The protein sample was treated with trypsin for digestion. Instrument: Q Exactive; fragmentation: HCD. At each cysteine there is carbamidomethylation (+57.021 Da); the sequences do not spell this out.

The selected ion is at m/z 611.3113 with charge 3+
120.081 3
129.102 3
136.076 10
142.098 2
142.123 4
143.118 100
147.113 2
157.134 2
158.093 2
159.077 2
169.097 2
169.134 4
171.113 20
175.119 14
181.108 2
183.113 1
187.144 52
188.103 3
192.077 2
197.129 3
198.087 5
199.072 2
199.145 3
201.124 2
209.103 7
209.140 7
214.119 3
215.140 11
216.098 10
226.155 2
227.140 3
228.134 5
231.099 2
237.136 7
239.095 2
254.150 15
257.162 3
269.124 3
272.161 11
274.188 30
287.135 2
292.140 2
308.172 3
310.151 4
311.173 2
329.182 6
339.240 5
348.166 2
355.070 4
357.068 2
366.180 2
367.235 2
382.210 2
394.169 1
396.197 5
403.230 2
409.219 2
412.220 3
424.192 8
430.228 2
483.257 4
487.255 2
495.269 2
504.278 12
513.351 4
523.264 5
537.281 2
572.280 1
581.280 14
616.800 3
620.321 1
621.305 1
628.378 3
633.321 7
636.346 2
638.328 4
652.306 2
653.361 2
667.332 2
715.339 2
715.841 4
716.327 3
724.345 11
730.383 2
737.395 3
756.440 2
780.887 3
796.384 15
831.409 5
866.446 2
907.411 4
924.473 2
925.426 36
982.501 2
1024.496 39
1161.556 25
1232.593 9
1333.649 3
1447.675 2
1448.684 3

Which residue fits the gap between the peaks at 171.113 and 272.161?
The observed gap, 101.048, agrees with the residue mass of threonine (T), 101.048.

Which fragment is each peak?
175.119 = y1, 274.188 = y2, 403.230 = y3, 504.278 = y4, 633.321 = y5, 796.384 = y6, 925.426 = y7, 1024.496 = y8, 1161.556 = y9, 581.280 = y9^2, 1232.593 = y10, 616.800 = y10^2, 1333.649 = y11, 1447.675 = y12, 724.345 = y12^2, 780.887 = y13^2, 831.409 = y14^2, 171.113 = b2, 272.161 = b3, 158.093 = y1-NH3, 257.162 = y2-NH3, 487.255 = y4-NH3, 907.411 = y7-H2O, 572.280 = y9-H2O^2, 254.150 = b3-H2O, 367.235 = b4-H2O, 653.361 = b7-H2O, 143.118 = a2, 181.108 = internal AH-CO, 187.144 = internal IT-CO, 188.103 = internal NT-CO, 197.129 = internal IT-H2O, 198.087 = internal NT-H2O, 209.103 = internal AH, 209.140 = internal HV-CO, 215.140 = internal IT, 216.098 = internal NT, 228.134 = internal IN, 231.099 = internal ET, 237.136 = internal HV, 269.124 = internal NTA-H2O, 287.135 = internal NTA, 292.140 = internal TAH-H2O, 308.172 = internal AHV, 310.151 = internal TAH, 311.173 = internal TIN-H2O, 329.182 = internal TIN, 348.166 = internal HVE-H2O, 366.180 = internal HVE, 409.219 = internal TAHV, 424.192 = internal NTAH, 430.228 = internal TINT, 136.076 = imm Y, 1448.684 = y12+i

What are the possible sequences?
GITINTAHVEYETEVR
Probability: 99%

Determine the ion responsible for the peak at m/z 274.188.
The ion at m/z 274.188 is y2, corresponding to the last 2 residues (VR), charge 1+.

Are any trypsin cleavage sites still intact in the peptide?
Count: 0.

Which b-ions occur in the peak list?
b2 and b3.

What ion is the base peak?
It is a2 at m/z 143.118: the first 2 residues (GI), charge 1+, minus CO.